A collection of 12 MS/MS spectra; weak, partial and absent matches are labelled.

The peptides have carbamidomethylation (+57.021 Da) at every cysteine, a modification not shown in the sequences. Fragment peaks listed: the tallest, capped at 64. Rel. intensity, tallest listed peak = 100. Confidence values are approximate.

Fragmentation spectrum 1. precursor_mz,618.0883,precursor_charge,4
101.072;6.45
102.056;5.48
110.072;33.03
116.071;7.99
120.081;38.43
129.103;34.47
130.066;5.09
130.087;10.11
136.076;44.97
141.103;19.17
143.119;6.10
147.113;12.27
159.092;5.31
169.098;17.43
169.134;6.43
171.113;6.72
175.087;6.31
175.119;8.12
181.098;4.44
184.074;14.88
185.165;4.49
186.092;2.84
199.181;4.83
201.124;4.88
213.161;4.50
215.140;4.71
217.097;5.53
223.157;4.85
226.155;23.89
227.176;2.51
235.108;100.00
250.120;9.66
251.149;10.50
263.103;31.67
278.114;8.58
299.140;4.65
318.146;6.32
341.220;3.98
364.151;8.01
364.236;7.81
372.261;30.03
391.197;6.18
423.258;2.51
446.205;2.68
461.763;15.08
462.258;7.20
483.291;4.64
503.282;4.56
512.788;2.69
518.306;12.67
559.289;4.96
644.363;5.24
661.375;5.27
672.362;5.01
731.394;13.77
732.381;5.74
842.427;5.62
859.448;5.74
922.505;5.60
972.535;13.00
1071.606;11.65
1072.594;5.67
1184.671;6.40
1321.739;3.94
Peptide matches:
* DFTPAYNLLIHLVLQSE[+14.0157]EPKK (fair)
* DFTPAYNLLIHLVLQSEE[+14.0157]PKK (speculative)
Explained peaks under the best match: 235.108: a2; 136.076: imm. Y; 120.081: imm. F; 129.103: y1-H2O; 110.072: imm. H; 263.103: b2; 372.261: y3; 226.155: internal PK; 141.103: internal PA-CO; 169.098: internal PA; 731.394: y6; 972.535: y8; 147.113: y1; 1071.606: y9; 251.149: internal IH; 130.087: y1-NH3; 250.120: internal YN-CO; 278.114: internal YN; 364.151: b3; 364.236: internal LIH; 101.072: imm. Q; 391.197: internal YNL; 859.448: y7; 842.427: y7-NH3; 102.056: imm. E; 661.375: y11^2; 644.363: y5; 559.289: internal PAYNL; 223.157: internal IH-CO; 199.181: internal LL-CO; 483.291: y4-H2O; 213.161: internal LV; 185.165: internal LV-CO; 341.220: internal NLL; 1321.739: y11; 446.205: internal PAYN; 227.176: internal LL

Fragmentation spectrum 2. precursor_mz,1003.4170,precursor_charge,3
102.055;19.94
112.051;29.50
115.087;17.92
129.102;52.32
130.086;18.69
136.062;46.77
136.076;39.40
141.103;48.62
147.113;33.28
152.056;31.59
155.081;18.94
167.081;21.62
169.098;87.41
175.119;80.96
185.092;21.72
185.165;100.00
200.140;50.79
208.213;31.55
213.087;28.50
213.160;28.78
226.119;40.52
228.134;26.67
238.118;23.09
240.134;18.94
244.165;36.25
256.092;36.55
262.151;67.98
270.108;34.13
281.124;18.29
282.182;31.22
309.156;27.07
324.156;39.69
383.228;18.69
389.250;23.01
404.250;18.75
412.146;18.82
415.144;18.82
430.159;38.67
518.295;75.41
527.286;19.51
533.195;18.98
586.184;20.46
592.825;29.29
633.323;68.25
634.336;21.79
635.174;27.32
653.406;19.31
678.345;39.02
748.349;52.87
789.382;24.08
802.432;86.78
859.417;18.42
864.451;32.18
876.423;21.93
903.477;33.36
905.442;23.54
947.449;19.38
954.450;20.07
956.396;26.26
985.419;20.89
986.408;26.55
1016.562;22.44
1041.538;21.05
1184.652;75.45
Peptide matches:
* LVPDSDS[+79.9663]DS[+79.9663]DSDADATAPALTPATEKEK at M+2 (speculative)
* LVPDS[+79.9663]DS[+79.9663]DSDSDADATAPALTPATEKEK at M+2 (speculative)
* LVPDS[+79.9663]DSDS[+79.9663]DSDADATAPALTPATEKEK at M+2 (speculative)
* LVPDSDS[+79.9663]DSDS[+79.9663]DADATAPALTPATEKEK at M+2 (speculative)
Explained peaks under the best match: 185.165: a2; 802.432: y7; 1184.652: y11; 129.102: y1-H2O; 903.477: y8; 147.113: y1; 282.182: internal PAL; 592.825: y11^2; 213.160: b2; 1016.562: y9; 634.336: y5; 102.055: imm. E; 527.286: internal PATEK; 240.134: internal APA; 415.144: internal PDSD; 404.250: y3; 130.086: y1-NH3; 383.228: internal PALT

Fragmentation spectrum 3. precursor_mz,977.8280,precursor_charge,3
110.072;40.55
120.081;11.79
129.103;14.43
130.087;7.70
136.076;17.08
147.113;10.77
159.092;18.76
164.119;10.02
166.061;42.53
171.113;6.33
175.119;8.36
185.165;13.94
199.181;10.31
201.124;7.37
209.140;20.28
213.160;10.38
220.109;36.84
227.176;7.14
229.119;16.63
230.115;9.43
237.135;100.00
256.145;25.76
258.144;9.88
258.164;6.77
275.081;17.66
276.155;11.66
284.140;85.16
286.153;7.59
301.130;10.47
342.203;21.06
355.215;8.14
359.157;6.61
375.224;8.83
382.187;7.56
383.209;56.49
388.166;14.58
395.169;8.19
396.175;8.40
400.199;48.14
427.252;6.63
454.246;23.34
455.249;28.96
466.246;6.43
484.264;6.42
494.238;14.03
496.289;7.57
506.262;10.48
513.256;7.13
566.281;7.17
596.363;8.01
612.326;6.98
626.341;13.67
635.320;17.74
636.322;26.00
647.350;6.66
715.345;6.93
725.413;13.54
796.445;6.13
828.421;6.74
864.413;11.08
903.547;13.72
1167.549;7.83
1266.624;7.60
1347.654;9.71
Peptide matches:
* VHYVLDRPPEGWTGGVGFVTQEMVEK at M+1 (good)
Explained peaks: 237.135: b2; 400.199: b3; 110.072: imm. H; 209.140: a2; 159.092: imm. W; 136.076: imm. Y; 129.103: y1-H2O; 120.081: imm. F; 276.155: y2; 864.413: y7; 147.113: y1; 506.262: y4; 258.144: y2-H2O; 1347.654: y24^2; 375.224: y3; 130.087: y1-NH3; 382.187: y6^2; 359.157: internal TQE

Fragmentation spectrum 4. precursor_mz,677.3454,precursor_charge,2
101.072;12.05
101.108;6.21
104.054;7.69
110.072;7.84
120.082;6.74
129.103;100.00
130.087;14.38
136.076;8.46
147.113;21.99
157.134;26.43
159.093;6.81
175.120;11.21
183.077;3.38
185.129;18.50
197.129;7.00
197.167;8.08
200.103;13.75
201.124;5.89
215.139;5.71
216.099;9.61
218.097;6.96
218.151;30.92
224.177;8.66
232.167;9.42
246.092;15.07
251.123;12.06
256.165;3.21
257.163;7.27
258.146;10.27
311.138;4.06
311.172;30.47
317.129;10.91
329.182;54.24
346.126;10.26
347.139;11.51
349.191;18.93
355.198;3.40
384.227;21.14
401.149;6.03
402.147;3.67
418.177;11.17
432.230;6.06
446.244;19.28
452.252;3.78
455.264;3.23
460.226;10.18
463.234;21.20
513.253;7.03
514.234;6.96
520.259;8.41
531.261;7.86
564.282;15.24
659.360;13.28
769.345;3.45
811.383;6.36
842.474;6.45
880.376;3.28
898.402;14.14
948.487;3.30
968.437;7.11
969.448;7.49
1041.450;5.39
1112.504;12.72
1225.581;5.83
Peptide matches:
* KLAE[+14.0157]SYQNMQK (good)
Explained peaks: 129.103: y1-H2O; 147.113: y1; 130.087: y1-NH3; 898.402: y7; 1112.504: y9; 101.072: imm. Q; 258.146: y2-NH3; 224.177: b2-H2O; 136.076: imm. Y; 520.259: y4; 531.261: b9-H2O^2; 104.054: imm. M; 257.163: y2-H2O; 811.383: y6; 101.108: a1; 1225.581: y10; 1041.450: y8; 948.487: b8

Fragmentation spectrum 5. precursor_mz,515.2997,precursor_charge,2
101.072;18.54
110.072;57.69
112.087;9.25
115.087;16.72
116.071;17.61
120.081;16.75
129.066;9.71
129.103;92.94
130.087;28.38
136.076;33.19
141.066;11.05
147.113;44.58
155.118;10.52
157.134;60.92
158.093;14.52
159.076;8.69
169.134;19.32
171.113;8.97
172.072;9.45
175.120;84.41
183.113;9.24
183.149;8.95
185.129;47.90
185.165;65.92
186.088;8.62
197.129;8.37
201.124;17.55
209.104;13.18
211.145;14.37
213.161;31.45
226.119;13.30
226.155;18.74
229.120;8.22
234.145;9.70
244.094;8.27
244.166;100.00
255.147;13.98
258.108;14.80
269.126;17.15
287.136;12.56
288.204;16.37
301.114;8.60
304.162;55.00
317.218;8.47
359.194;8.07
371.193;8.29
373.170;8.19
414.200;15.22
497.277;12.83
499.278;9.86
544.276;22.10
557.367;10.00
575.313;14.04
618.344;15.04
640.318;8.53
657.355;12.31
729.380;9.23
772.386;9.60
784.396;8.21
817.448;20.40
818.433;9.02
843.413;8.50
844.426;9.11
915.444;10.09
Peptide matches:
* VLAQTGE[+14.0157]AVK (tentative)
Explained peaks: 129.103: y1-H2O; 185.165: a2; 147.113: y1; 213.161: b2; 130.087: y1-NH3; 817.448: y8; 101.072: imm. Q; 618.344: y6; 499.278: y5-H2O; 729.380: y7-NH3; 317.218: y3

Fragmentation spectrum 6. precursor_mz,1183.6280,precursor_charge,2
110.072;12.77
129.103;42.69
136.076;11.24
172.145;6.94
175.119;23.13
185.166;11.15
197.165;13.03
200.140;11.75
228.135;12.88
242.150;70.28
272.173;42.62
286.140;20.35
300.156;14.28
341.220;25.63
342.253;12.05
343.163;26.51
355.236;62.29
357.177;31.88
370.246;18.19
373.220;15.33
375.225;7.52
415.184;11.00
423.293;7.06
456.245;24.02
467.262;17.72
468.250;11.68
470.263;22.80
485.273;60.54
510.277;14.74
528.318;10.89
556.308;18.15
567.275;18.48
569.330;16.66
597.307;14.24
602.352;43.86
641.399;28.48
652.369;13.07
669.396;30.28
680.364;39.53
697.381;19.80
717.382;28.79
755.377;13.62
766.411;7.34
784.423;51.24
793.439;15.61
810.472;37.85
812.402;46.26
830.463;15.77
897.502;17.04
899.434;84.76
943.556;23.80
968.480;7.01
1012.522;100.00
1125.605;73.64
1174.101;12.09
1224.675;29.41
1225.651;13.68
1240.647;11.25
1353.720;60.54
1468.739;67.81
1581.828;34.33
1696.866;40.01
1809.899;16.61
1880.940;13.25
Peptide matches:
* KAGLDALDIDEVILSGGTSHTPR at M+1 (firm)
Explained peaks: 1012.522: b10; 899.434: y9; 1125.605: y11; 242.150: internal AGL; 1468.739: y14; 485.273: b5; 1353.720: b13; 784.423: b8; 812.402: y8; 272.173: y2; 1696.866: y16; 1581.828: y15; 357.177: internal AGLD; 669.396: b7; 1224.675: y12; 641.399: a7; 175.119: y1; 286.140: internal GLD; 370.246: b4; 556.308: b6; 467.262: b5-H2O; 897.502: b9; 373.220: y3; 510.277: y4; 300.156: internal LDA; 597.307: y5; 755.377: y7; 1880.940: y18; 652.369: b7-NH3; 110.072: imm. H; 1174.101: parent-H2O^2; 342.253: a4; 200.140: b2; 468.250: b5-NH3; 1240.647: b12; 415.184: internal DALD; 528.318: a6; 766.411: b8-H2O; 172.145: a2

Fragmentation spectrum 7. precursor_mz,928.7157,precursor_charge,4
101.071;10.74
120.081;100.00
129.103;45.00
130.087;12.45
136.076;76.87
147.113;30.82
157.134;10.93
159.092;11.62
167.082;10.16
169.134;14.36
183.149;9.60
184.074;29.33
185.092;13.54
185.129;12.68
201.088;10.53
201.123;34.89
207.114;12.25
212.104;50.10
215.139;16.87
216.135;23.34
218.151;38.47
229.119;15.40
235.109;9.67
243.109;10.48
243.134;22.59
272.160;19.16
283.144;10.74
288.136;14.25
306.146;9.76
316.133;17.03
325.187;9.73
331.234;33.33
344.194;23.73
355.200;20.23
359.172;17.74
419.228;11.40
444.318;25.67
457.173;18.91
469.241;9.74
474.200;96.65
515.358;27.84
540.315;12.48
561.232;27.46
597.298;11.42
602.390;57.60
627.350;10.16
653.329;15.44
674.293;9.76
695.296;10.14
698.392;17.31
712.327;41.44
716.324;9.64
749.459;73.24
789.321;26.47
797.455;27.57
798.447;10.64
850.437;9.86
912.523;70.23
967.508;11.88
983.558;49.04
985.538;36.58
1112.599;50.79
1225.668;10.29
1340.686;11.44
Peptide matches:
* QPVSAVSTPSGQTVNQDPMSPNFDIEAYFSALLAK at M+2 (fair)
* QPVSAVSTPSGQTVNQDPMSPN[+0.9840]FDIEAYFSALLAK at M+1 (speculative)
* QPVSAVSTPSGQTVN[+0.9840]QDPMSPNFDIEAYFSALLAK at M+1 (speculative)
Explained peaks under the best match: 120.081: imm. F; 474.200: internal PNFD; 136.076: imm. Y; 749.459: y7; 912.523: y8; 602.390: y6; 1112.599: y10; 212.104: internal PN; 983.558: y9; 129.103: y1-H2O; 218.151: y2; 201.123: y2-NH3; 331.234: y3; 147.113: y1; 515.358: y5; 444.318: y4; 243.134: internal IE; 355.200: internal PVSA; 272.160: internal SAL; 359.172: internal PNF; 316.133: internal PMS; 215.139: internal IE-CO; 229.119: internal DI; 288.136: internal FSA-H2O; 185.092: internal PS; 185.129: internal AL; 130.087: y1-NH3; 207.114: internal AY-CO; 1340.686: y12; 419.228: internal FSAL; 157.134: internal AL-CO; 101.071: a1; 201.088: internal EA; 243.109: internal NQ; 1225.668: y11; 167.082: internal PS-H2O; 850.437: b9-NH3; 306.146: internal FSA; 674.293: internal PMSPNF; 325.187: b3; 235.109: internal AY; 716.324: internal PNFDIE

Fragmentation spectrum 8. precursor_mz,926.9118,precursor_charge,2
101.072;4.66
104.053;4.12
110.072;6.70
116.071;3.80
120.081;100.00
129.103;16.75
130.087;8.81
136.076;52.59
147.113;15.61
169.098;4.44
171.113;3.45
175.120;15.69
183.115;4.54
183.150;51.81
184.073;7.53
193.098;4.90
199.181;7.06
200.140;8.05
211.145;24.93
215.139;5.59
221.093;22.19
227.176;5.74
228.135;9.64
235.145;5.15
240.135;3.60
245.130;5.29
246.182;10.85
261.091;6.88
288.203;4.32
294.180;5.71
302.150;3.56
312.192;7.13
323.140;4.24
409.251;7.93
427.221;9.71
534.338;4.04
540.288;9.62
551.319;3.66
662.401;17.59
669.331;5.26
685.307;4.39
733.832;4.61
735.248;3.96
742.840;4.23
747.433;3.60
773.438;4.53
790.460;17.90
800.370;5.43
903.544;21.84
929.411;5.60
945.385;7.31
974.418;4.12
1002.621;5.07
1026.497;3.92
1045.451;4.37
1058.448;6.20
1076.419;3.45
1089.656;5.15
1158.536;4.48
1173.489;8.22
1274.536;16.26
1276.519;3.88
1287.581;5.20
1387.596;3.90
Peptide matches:
* YGFPLTDEEMEMYVK at M+1 (firm)
Explained peaks: 120.081: imm. F; 136.076: imm. Y; 183.150: internal PL-CO; 211.145: internal PL; 221.093: b2; 129.103: y1-H2O; 1274.536: y10; 147.113: y1; 246.182: y2; 427.221: internal PLTD; 540.288: y4; 130.087: y1-NH3; 1173.489: y9; 409.251: y3; 312.192: internal PLT; 261.091: internal EM; 1058.448: y8; 294.180: internal PLT-H2O; 929.411: y7; 215.139: internal LT; 800.370: y6; 245.130: internal FP; 669.331: y5; 193.098: a2; 733.832: y12-H2O^2; 685.307: y11-H2O^2; 742.840: y12^2; 104.053: imm. M; 302.150: internal GFP

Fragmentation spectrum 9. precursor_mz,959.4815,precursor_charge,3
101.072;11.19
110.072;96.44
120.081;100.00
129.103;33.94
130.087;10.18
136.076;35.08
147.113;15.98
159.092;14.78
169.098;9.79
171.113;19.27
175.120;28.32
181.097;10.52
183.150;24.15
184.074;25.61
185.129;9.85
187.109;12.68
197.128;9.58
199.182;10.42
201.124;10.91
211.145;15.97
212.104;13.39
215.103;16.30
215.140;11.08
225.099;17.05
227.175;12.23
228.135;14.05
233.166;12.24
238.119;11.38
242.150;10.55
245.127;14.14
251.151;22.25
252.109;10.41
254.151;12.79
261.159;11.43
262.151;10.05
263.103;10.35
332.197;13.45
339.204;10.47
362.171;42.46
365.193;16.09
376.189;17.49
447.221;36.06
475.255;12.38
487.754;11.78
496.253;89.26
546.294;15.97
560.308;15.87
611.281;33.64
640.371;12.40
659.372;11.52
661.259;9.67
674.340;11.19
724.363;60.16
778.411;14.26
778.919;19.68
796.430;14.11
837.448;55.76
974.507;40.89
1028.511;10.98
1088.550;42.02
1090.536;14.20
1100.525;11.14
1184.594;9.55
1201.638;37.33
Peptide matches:
* VDFLALHSYGTDGPTVLNHLLDAYSR at M+2 (firm)
Explained peaks: 120.081: imm. F; 110.072: imm. H; 496.253: y4; 724.363: y6; 837.448: y7; 362.171: b3; 1088.550: y9; 974.507: y8; 1201.638: y10; 447.221: internal DFLA; 136.076: imm. Y; 611.281: y5; 175.120: y1; 251.151: internal LH; 778.919: y14^2 M+1; 376.189: internal DFL; 225.099: internal HS; 215.103: b2; 365.193: internal LNH; 546.294: b5; 778.411: y14^2; 245.127: y2-NH3; 796.430: b7; 228.135: internal LN; 332.197: internal FLA; 187.109: a2; 475.255: b4; 233.166: internal FL-CO; 227.175: internal LL; 487.754: y8^2; 659.372: b6; 261.159: internal FL; 1028.511: b9-H2O; 201.124: internal TV; 199.182: internal LL-CO; 252.109: internal NH; 263.103: internal DF; 262.151: y2; 185.129: internal LA; 1184.594: y10-NH3

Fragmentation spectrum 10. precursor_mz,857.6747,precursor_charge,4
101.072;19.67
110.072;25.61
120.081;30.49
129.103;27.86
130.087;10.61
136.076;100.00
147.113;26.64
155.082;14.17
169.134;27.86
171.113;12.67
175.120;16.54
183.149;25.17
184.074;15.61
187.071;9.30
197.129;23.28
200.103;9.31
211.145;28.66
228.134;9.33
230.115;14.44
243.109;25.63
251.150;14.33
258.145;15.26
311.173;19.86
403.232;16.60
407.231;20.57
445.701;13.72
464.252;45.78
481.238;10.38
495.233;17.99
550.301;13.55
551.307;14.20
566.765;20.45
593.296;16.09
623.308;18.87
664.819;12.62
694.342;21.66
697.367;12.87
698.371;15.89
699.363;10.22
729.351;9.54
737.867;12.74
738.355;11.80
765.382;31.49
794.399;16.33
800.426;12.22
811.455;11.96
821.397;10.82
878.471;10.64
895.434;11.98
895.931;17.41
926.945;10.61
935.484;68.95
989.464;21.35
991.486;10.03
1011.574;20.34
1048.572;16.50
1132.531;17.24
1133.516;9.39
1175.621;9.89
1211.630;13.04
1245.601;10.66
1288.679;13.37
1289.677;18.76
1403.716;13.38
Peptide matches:
* LHLDHCNVE[+14.0157]LTQLSDVQAEYLGLATEGPYK (good)
Explained peaks: 136.076: imm. Y; 935.484: y9; 464.252: y4; 765.382: y7; 129.103: y1-H2O; 147.113: y1; 110.072: imm. H; 694.342: y6; 989.464: b8; 407.231: y3; 566.765: b9^2; 101.072: imm. Q; 623.308: b10^2; 495.233: b8^2; 895.931: b15^2 M+1; 1132.531: b9; 1048.572: y10; 794.399: b13^2; 593.296: y5; 230.115: internal TQ; 251.150: b2; 155.082: internal GP; 445.701: b7^2; 1211.630: y11; 697.367: y13-H2O^2; 737.867: b12^2; 171.113: internal LG; 664.819: b11-H2O^2; 895.434: b15^2; 1245.601: b10; 878.471: y8; 130.087: y1-NH3; 729.351: b12-NH3^2; 228.134: internal VQ; 200.103: internal QA; 187.071: internal EG

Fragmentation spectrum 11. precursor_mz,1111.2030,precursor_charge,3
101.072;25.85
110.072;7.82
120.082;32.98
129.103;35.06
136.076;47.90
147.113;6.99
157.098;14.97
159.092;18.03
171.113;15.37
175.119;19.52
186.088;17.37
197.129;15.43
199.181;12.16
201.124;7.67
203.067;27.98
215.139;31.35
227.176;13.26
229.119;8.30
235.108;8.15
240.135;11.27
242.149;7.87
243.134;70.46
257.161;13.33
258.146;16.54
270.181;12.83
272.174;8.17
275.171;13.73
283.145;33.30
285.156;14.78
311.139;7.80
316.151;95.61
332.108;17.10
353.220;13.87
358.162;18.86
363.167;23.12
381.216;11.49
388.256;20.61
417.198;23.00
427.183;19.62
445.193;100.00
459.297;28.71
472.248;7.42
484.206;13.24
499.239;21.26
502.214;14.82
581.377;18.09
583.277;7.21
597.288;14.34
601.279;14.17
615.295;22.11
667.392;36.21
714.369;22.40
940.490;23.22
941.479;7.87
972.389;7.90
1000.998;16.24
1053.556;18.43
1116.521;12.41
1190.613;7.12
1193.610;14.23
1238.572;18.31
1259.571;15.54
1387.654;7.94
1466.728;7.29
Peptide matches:
* SDLEIGVVGQTWDSTFEFEHLGTDHAALQK at M+1 (good)
Explained peaks: 445.193: b4; 316.151: b3; 243.134: internal LE; 667.392: y6; 129.103: y1-H2O; 120.082: imm. F; 215.139: internal LE-CO; 459.297: y4; 203.067: b2; 101.072: imm. Q; 940.490: y9; 417.198: a4; 714.369: b7; 615.295: b6; 388.256: y3; 427.183: b4-H2O; 358.162: internal DLE; 1053.556: y10; 159.092: imm. W; 186.088: internal GQ; 258.146: y2-NH3; 1259.571: y22^2; 171.113: internal IG; 157.098: internal GV; 285.156: internal VGQ; 597.288: b6-H2O; 275.171: y2; 257.161: y2-H2O; 270.181: internal IGV; 1116.521: y19^2; 229.119: internal DL; 242.149: internal LQ; 110.072: imm. H; 201.124: internal DL-CO; 1466.728: y13; 1190.613: y11; 147.113: y1

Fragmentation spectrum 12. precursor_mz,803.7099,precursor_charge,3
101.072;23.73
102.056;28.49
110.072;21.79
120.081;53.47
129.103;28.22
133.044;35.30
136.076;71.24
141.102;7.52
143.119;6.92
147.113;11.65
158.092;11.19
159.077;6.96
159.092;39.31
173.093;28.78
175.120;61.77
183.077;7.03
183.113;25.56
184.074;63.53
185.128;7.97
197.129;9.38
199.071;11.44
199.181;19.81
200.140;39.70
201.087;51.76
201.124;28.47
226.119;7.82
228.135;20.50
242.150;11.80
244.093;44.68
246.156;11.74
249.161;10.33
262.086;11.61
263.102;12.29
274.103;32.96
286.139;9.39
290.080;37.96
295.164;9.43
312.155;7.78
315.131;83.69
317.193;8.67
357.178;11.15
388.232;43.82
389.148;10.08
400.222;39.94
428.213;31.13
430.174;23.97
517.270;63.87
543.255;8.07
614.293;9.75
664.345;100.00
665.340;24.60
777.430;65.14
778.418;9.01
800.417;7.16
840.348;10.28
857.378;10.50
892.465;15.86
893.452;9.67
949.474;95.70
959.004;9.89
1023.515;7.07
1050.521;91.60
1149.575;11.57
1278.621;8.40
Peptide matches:
* AENIWDQICEVTGDLFEAAAR at M+1 (firm)
Explained peaks: 664.345: y6; 949.474: y9; 1050.521: y10; 315.131: b3; 777.430: y7; 517.270: y5; 175.120: y1; 120.081: imm. F; 201.087: b2; 244.093: internal EN; 388.232: y4; 400.222: a4; 200.140: internal NI-CO; 159.092: imm. W; 290.080: internal CE; 133.044: imm. C(cam); 274.103: internal TGD; 428.213: b4; 173.093: a2; 102.056: imm. E; 201.124: internal VT; 183.113: internal VT-H2O; 430.174: internal WDQ; 101.072: imm. Q; 228.135: internal NI; 892.465: y8; 242.150: internal QI; 246.156: y2; 262.086: internal CE-CO; 1149.575: y11; 158.092: y1-NH3; 357.178: internal ENI; 857.378: b7; 840.348: b7-NH3; 389.148: internal CEV; 614.293: b5; 286.139: internal GDL; 317.193: y3; 1278.621: y12; 543.255: internal ENIW; 183.077: b2-H2O; 159.077: internal TG

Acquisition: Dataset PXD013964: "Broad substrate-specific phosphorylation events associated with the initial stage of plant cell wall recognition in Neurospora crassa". In terms of species, the sample is from Neurospora crassa. The peptides result from digestion with trypsin. These spectra were measured on Q Exactive.